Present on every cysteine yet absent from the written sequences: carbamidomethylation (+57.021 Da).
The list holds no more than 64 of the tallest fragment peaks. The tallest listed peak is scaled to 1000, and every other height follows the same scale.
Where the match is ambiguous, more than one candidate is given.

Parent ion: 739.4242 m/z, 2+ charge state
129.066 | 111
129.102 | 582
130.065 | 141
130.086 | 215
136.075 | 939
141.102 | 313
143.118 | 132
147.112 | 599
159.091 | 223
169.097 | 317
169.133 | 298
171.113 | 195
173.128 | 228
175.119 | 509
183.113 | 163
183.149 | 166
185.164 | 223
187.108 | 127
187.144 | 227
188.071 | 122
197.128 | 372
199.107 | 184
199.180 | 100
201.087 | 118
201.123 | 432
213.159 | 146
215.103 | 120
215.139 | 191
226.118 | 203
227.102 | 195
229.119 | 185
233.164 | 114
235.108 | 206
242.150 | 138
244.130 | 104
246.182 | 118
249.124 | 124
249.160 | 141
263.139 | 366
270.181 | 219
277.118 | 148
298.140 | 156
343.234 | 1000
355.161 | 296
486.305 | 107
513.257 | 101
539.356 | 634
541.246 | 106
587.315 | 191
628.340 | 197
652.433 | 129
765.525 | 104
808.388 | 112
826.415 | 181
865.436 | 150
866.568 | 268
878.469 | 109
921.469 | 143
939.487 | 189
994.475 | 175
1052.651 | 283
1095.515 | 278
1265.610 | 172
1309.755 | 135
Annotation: 147.112: y1 | 246.182: y2 | 343.234: y3 | 539.356: y5 | 652.433: y6 | 765.525: y7 | 866.568: y8 | 1052.651: y9 | 1309.755: y11 | 169.097: b2 | 298.140: b3 | 826.415: b7 | 939.487: b8 | 129.102: y1-H2O | 130.086: y1-NH3 | 141.102: a2 | 355.161: PEQ internal | 159.091: Imm-W
Sequence: APEQWTLIPVPVK
Conf.: 99%
Competing matches: none in contention
PTMs: none
Elemental formula: C71H112N16O18
Precursor error: -0.1 ppm
Cleavages seen: 10 of 12
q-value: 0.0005
Precursor neutral mass: 1476.834 Da
Order not shown by the fragments: A1-P2, P9-V10

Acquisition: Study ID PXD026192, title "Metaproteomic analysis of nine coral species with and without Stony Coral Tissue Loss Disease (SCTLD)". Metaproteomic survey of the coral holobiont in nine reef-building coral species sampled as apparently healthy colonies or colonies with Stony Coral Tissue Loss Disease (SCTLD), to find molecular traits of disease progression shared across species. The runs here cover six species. The peptides come from proteins digested with trypsin. The measurements were made on Orbitrap Fusion Lumos.